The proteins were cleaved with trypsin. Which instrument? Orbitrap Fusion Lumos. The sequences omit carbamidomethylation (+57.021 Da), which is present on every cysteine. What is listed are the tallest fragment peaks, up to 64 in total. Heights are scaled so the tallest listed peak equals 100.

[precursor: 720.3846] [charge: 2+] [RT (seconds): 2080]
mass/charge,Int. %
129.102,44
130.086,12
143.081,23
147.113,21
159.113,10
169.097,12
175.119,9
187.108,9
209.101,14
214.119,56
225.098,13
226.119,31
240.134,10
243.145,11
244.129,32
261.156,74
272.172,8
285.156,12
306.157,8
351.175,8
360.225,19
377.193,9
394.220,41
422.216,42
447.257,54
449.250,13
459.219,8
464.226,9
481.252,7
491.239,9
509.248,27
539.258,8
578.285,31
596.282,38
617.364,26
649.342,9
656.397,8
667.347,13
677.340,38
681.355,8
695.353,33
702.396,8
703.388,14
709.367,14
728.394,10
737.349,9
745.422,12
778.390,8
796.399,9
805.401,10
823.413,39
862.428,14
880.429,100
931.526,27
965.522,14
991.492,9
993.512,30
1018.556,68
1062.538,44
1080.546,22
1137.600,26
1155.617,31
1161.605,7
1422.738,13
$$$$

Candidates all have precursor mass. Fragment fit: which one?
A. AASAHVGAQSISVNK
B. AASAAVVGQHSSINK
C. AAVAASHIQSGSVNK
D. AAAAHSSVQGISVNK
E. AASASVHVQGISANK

Answer: D

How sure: 99%
Ion assignments:
- y1, 147.113
- y2, 261.156
- y3, 360.225
- y4, 447.257
- y6, 617.364
- y7, 745.422
- y9, 931.526
- y10, 1018.556
- y11, 1155.617
- y13^2+, 649.342
- b2, 143.081
- b3, 214.119
- b4, 285.156
- b5, 422.216
- b6, 509.248
- b7, 596.282
- b8, 695.353
- b9, 823.413
- b10, 880.429
- b11, 993.512
- b12, 1080.546
- y1-H2O, 129.102
- y1-NH3, 130.086
- y2-H2O, 243.145
- y2-NH3, 244.129
- y7-NH3, 728.394
- y11-H2O, 1137.600
- b6-H2O, 491.239
- b8-H2O, 677.340
- b9-H2O, 805.401
- b12-H2O, 1062.538
- b13-H2O, 1161.605
- a5, 394.220
- a6, 481.252
- a11, 965.522
- int SV-CO, 159.113
- int SV-H2O, 169.097
- int SV, 187.108
- int HS, 225.098